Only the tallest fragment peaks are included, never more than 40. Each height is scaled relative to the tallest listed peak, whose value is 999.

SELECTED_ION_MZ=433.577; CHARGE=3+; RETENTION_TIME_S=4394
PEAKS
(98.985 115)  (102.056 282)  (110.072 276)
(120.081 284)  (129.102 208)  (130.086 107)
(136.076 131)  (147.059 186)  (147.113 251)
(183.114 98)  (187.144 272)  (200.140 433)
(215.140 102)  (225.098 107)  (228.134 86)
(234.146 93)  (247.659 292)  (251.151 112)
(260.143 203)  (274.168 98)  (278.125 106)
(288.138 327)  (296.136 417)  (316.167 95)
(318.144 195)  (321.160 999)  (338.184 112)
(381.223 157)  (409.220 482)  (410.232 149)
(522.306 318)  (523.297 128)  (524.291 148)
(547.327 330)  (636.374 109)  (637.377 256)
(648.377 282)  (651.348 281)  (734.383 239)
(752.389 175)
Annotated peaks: 102.056 [E immonium], 110.072 [H immonium], 129.102 [y1-H2O], 130.086 [y1-NH3], 147.113 [y1], 187.144 [internal TL-CO], 215.140 [internal TL], 225.098 [internal SH], 251.151 [internal HL], 260.143 [internal LC[+71.0371]-CO], 274.168 [y4(2+)], 278.125 [b3-H2O], 288.138 [internal LC[+71.0371]], 296.136 [b3], 321.160 [y2], 338.184 [internal SHL], 381.223 [a4], 409.220 [b4], 522.306 [b5], 547.327 [y4], 648.377 [y5], 651.348 [b6], 734.383 [b7-H2O], 752.389 [b7]
Call: ASHLLETLLC[+71.0371]K
Match probability: 90%
Modifications: propionamide on C10 | Monoisotopic mass: 1297.7064 Da | Explained intensity: 69% | Bond coverage: 7 of 10 | Source protein: CCAAT/enhancer-binding protein zeta (CEBPZ, Q03701) | Measured neutral mass: 1297.709 Da

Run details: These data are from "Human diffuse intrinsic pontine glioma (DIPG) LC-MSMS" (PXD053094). This sample is of Homo sapiens origin. Enzyme: trypsin. Fragmentation was carried out by HCD, with Q Exactive HF as the instrument.